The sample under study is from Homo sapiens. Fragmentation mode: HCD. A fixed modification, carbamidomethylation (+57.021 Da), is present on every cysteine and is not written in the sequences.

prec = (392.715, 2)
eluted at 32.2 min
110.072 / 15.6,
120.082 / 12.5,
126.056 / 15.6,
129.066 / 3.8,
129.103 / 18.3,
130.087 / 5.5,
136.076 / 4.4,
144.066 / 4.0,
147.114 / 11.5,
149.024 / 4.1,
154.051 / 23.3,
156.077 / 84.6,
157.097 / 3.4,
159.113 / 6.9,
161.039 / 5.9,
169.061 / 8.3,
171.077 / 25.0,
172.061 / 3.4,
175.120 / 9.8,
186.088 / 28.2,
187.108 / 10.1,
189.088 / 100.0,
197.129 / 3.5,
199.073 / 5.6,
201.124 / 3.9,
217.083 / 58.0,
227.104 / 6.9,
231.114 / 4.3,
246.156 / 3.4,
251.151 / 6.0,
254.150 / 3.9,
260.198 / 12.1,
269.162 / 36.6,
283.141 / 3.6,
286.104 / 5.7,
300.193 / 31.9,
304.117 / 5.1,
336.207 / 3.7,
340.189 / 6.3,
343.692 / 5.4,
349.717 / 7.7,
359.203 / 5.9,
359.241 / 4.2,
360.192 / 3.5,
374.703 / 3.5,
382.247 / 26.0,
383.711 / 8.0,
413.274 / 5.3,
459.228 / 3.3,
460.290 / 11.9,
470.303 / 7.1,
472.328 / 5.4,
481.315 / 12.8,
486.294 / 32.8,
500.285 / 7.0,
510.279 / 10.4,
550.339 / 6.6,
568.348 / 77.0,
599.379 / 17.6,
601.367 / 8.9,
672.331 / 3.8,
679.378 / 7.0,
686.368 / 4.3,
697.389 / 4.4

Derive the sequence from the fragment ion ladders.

With m/z 392.715 and charge 2+, the precursor has a neutral mass of 783.415 Da.

Beginning at water plus a proton (19.018), read the y ions from the C-terminus:
y1 156.077: +137.059 = H
y2 269.162: +113.085 = L/I
y3 382.247: +113.085 = L/I
y4 481.315: +99.068 = V
y5 568.348: +87.033 = S
y6 697.389: +129.041 = E
Between the last y ion and the whole peptide (MH+): 87.03 = S

In the b series, reading runs from the N-terminus and begins at a proton (1.007):
b2 217.083: +216.076 = perhaps D + T, or E + S (order unknown)
b3 304.117: +87.034 = S

Matched peptide: SESVLLH. Calculated mass: 783.413 Da. The ladders do not distinguish L from I.

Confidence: 99%
Matched peaks:
mz,ion
189.088,a(2)
156.077,y(1)
568.348,y(5)
217.083,b(2)
269.162,y(2)
300.193,internal SVL
382.247,y(3)
110.072,imm. H
481.315,y(4)
187.108,internal SV
383.711,p-H2O++
679.378,y(6)-H2O
159.113,internal SV-CO
550.339,y(5)-H2O
251.151,y(2)-H2O
286.104,b(3)-H2O
199.073,b(2)-H2O
304.117,b(3)
697.389,y(6)